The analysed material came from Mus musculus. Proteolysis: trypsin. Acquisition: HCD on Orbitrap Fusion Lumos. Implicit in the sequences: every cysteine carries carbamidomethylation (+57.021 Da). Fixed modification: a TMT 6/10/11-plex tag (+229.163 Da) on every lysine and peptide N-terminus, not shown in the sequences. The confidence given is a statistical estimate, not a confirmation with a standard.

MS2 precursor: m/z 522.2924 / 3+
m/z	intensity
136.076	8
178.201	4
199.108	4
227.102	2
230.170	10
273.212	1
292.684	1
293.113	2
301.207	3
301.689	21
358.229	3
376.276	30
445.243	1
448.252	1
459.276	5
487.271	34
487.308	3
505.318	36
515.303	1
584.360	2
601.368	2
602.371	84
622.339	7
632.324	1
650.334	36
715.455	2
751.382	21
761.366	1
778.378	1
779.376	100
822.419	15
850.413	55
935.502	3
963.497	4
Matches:
  AGEYEALPEK | 0.99
Mods: only the fixed ones
Chemical formula: C65[13C]8H115N13[15N]2O22
Mass error: +0.2 ppm
Share of listed intensity explained: 98%
Backbone bonds with an ion: 9 of 9
Species: Mus musculus
Measured neutral mass: 1563.855 Da
Peak assignments:
136.076	8	Y immonium
178.201	4	n/a
199.108	4	internal PE-28
227.102	2	internal PE
230.170	10	intact tag
273.212	1	a1
292.684	1	y3-18(2+)
293.113	2	internal EY
301.207	3	b1
301.689	21	y3(2+)
358.229	3	b2
376.276	30	y1
445.243	1	n/a
448.252	1	n/a
459.276	5	a3
487.271	34	b3
487.308	3	y2-18
505.318	36	y2
515.303	1	n/a
584.360	2	y3-18
601.368	2	n/a
602.371	84	y3
622.339	7	a4
632.324	1	b4-18
650.334	36	b4
715.455	2	y4
751.382	21	a5
761.366	1	b5-18
778.378	1	n/a
779.376	100	b5
822.419	15	a6
850.413	55	b6
935.502	3	a7
963.497	4	b7